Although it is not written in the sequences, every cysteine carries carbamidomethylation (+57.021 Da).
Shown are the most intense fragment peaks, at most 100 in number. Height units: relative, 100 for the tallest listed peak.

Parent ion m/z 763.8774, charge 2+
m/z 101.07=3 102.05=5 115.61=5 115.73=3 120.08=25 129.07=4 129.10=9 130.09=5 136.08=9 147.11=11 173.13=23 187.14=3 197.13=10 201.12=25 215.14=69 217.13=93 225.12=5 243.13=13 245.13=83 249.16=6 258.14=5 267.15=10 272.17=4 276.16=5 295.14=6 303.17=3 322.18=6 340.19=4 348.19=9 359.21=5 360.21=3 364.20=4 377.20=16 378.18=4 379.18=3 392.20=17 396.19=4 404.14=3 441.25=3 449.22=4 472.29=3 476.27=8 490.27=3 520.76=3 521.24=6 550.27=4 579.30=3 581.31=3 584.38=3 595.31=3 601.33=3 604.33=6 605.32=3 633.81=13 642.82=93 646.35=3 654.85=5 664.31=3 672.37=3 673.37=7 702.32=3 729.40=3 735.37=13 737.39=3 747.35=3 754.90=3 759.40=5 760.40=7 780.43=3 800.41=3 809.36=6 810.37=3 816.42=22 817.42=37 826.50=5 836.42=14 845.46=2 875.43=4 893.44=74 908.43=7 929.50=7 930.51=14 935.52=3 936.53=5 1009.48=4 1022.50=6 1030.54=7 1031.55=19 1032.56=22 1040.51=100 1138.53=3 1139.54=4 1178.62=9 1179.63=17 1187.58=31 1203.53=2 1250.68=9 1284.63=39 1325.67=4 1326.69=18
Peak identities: 147.11 is y1 +K, 276.16 is y2 +E, 377.20 is y3 +T, 476.27 is y4 +V, 604.33 is y5 +Q, 735.37 is y6 +M, 836.42 is y7 +T, 893.44 is y8 +G, 1040.51 is y9 +F, 520.76 is y9²⁺, 1187.58 is y10 +F, 1284.63 is y11 +P, 642.82 is y11²⁺, 243.13 is b2 +EI, 340.19 is b3 +P, 129.10 is y1-H2O, 130.09 is y1-NH3, 258.14 is y2-H2O, 875.43 is y8-H2O, 1022.50 is y9-H2O, 633.81 is y11-H2O²⁺, 225.12 is b2-H2O, 322.18 is b3-H2O, 102.05 is a1, 215.14 is a2, 217.13 is int(PF-CO), 245.13 is int(PF), 267.15 is int(FF-CO), 295.14 is int(FF), 392.20 is int(PFF), 449.22 is int(PFFG), 101.07 is imm Q, 120.08 is imm F
Peptide call: EIPFFGTMQVTEK, high, 99%
Mods: none
Chemical formula: C70H107N15O21S
Precursor error: -5.5 ppm
Bond coverage: 11 of 12
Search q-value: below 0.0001
Neutral mass: 1525.740 Da
Residues the ladder does not order: E1-I2
Likely also present: TVFFTIGSAELSPR [z=2] - 201.12 is b2, 272.17 is y2, 348.19 is b3, 472.29 is y4, 601.33 is y5, 672.37 is y6, 759.40 is y7, 816.42 is y8, 929.50 is y9

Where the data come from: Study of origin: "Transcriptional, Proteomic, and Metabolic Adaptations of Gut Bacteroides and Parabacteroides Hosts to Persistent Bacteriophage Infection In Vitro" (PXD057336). The protein sample was treated with trypsin for digestion. MS2 spectra: HCD, acquired on Orbitrap Exploris 480.